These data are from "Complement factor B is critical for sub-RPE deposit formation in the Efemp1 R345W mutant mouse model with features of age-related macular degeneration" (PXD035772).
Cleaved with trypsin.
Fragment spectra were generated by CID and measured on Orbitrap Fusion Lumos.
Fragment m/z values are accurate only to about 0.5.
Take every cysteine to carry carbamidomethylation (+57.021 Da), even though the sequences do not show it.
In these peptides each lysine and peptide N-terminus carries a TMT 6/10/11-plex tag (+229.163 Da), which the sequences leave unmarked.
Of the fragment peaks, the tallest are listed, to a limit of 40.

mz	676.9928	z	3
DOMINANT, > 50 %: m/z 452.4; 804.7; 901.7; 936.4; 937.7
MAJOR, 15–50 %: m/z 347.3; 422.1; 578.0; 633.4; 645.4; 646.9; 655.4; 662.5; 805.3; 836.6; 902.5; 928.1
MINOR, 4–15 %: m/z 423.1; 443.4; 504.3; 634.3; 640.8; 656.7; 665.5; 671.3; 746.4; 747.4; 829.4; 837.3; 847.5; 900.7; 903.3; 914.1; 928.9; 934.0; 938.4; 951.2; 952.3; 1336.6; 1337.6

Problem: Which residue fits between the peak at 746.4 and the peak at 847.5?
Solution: The residue matching the gap of 101.1 is threonine (T), residue mass 101.0.

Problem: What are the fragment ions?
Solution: 804.7 b12++, 347.3 y5++, 422.1 y3, 836.6 y14++, 928.1 b14++, 633.4 b4, 847.5 b6, 1336.6 b10, 747.4 b11++, 1337.6 b10 M+1, 746.4 b5, 423.1 y3 M+1, 671.3 precursor-H2O+++, 829.4 b6-H2O

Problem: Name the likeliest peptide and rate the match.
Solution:
1) QSTSLTLTCDRDCSR [0.99]

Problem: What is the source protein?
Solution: Neutrophilic granule protein (Ngp, O08692), residues 107 to 121.

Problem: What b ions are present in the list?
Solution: b4, b5, b6, b10, b11, b12 and b14.

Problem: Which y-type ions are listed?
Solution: y3, y5 and y14.